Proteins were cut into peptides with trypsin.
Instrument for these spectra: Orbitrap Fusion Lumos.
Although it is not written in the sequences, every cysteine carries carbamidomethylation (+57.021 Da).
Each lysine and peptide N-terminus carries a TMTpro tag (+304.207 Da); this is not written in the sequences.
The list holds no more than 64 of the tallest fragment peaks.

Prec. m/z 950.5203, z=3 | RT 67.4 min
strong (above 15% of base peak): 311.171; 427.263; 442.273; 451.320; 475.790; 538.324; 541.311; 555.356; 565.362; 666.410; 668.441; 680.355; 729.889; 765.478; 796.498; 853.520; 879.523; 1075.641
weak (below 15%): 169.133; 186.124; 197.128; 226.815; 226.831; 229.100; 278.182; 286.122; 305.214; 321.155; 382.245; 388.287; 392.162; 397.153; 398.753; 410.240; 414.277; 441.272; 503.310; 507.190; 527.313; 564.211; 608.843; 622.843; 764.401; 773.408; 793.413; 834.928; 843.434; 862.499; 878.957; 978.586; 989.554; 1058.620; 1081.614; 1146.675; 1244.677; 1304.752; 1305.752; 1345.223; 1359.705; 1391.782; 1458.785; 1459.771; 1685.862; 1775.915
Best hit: HIIQGPMYDVSGTAPVNVTNK (near certain, 99%)
Elemental formula: C114[13C]14H207N29[15N]4O37S; Calculated mass: 2848.5402 Da; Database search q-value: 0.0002; Measured neutral mass: 2848.539 Da
Ions assigned: 169.13 (int. PV-CO); 197.13 (int. PV); 229.10 (int. PM); 278.18 (b2++); 286.12 (int. GPM); 305.21 (intact tag); 311.17 (int. PVN); 392.16 (int. PMY); 398.75 (b4++); 410.24 (int. PVNV); 414.28 (a1); 427.26 (b5++); 442.27 (b1); 451.32 (y1); 475.79 (b6++); 507.19 (int. PMYD); 538.32 (y7++); 541.31 (b7++); 555.36 (b2); 565.36 (y2); 622.84 (b8++); 666.41 (y3); 668.44 (b3); 680.36 (b9++); 729.89 (b10++); 764.40 (b11-H2O++); 765.48 (y4); 773.41 (b11++); 796.50 (b4); 843.43 (b13-H2O++); 853.52 (b5); 862.50 (y5-NH3); 878.96 (b14-H2O++); 879.52 (y5); 978.59 (y6); 1058.62 (y7-NH3); 1075.64 (y7); 1081.61 (b7); 1146.68 (y8); 1244.68 (b8); 1304.75 (y10); 1305.75 (y10 isotope); 1359.71 (b9); 1391.78 (y11); 1458.79 (b10); 1685.86 (b13-H2O)